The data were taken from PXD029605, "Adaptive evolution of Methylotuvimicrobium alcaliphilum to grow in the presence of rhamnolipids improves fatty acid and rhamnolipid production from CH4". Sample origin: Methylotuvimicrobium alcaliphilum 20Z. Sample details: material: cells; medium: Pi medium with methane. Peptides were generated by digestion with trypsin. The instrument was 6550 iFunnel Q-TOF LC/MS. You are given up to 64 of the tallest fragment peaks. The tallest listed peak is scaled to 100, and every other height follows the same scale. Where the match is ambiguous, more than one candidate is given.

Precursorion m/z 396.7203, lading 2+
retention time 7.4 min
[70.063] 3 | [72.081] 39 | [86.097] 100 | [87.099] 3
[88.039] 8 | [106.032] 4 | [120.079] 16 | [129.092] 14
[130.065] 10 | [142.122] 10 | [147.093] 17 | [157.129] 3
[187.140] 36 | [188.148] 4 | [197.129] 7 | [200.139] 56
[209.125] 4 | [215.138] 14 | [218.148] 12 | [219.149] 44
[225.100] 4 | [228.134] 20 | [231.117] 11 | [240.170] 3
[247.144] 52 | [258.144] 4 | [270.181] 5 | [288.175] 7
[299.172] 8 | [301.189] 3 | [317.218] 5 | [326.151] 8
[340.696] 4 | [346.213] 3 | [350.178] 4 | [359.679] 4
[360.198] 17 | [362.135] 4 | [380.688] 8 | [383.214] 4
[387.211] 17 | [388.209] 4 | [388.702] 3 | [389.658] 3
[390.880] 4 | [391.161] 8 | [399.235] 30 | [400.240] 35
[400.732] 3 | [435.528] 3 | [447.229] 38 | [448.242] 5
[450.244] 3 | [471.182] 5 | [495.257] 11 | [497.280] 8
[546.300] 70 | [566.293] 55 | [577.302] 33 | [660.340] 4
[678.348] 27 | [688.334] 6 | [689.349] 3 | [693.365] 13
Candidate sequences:
1. VFVSGAGR: 0.99
Modified residues: none
Theoretical neutral mass: 791.4290 Da
Mass error: -3.7 ppm
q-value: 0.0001
Source protein: 3-hexulose-6-phosphate isomerase (hpi1, G4T0K4)
Position in protein: 35-42
Assigned peaks:
mz,ion
360.198,y(4)
447.229,y(5) +S
546.300,y(6) +V
693.365,y(7) +F
247.144,b(2) +VF
346.213,b(3) +V
219.149,a(2)
388.209,prec-NH3 2+
72.081,imm V
120.079,imm F